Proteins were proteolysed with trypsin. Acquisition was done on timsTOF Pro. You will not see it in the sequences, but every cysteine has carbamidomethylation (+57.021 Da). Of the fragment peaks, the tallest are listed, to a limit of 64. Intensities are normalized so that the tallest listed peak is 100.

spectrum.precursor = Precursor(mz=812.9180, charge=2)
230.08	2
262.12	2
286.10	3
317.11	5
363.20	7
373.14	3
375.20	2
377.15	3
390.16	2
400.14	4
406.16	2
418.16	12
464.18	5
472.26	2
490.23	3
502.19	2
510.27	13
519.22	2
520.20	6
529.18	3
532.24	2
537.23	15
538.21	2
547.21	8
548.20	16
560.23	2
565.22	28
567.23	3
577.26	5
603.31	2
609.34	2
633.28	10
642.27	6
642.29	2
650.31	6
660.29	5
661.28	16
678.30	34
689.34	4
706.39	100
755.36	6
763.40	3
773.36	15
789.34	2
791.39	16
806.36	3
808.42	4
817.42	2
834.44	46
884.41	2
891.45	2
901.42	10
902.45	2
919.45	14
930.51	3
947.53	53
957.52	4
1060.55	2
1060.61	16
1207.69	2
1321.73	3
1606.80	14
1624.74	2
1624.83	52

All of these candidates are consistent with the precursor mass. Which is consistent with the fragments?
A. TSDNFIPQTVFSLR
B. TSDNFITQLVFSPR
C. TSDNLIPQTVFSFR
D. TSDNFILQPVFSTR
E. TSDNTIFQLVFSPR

D. How many b and y ions match? 7 for A, 7 for B, 3 for C, 14 for D and 3 for E.

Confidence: 99%
Peaks accounted for: 363.20 -> y3, 510.27 -> y4, 609.34 -> y5, 706.39 -> y6, 834.44 -> y7, 947.53 -> y8, 1060.61 -> y9, 1207.69 -> y10, 1321.73 -> y11, 418.16 -> b4, 565.22 -> b5, 678.30 -> b6, 791.39 -> b7, 919.45 -> b8, 817.42 -> y7-NH3, 930.51 -> y8-NH3, 286.10 -> b3-H2O, 547.21 -> b5-H2O, 548.20 -> b5-NH3, 660.29 -> b6-H2O, 661.28 -> b6-NH3, 390.16 -> a4, 537.23 -> a5, 650.31 -> a6, 763.40 -> a7, 891.45 -> a8, 1624.83 -> precursor, 230.08 -> internal DN, 262.12 -> internal NF, 375.20 -> internal NFI, 377.15 -> internal DNF, 464.18 -> internal SDNF, 490.23 -> internal DNFI